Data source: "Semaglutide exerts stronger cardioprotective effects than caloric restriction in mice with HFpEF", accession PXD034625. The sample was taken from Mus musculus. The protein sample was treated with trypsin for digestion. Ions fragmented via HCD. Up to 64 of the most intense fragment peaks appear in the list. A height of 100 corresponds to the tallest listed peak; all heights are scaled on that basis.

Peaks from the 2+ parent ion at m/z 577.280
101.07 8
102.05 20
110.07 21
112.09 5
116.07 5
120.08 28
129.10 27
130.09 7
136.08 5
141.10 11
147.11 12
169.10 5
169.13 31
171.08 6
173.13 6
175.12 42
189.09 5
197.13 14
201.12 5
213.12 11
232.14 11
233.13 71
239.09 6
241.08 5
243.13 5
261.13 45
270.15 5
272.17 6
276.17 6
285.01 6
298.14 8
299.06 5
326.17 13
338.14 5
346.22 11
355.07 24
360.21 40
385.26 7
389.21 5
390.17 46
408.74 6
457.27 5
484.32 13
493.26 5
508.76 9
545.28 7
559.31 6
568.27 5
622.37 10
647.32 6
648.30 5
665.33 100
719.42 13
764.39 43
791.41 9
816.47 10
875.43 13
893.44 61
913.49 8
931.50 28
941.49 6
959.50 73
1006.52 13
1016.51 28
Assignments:
m/z 175.12: y1 +R
m/z 389.21: y3 +VD
m/z 665.33: y5 +P(+15.99)Y
m/z 764.39: y6 +V
m/z 893.44: y7 +E
m/z 1006.52: y8 +L
m/z 261.13: b2 +M(+15.99)L
m/z 390.17: b3 +E
m/z 647.32: y5-18
m/z 648.30: y5-17
m/z 875.43: y7-18
m/z 197.13: b2-64
m/z 326.17: b3-64
m/z 233.13: a2
m/z 545.28: p-64^2+
m/z 568.27: p-18^2+
m/z 213.12: internal-VP(+15.99)
m/z 243.13: internal-LE
m/z 102.05: Imm-E
m/z 112.09: Imm-R-17
m/z 136.08: Imm-Y
Assignment: M(+15.99)LEVP(+15.99)YVDR
Estimated confidence: 0.60
Other candidates: something unlisted, probability 0.40
Observed mass: 1152.545 Da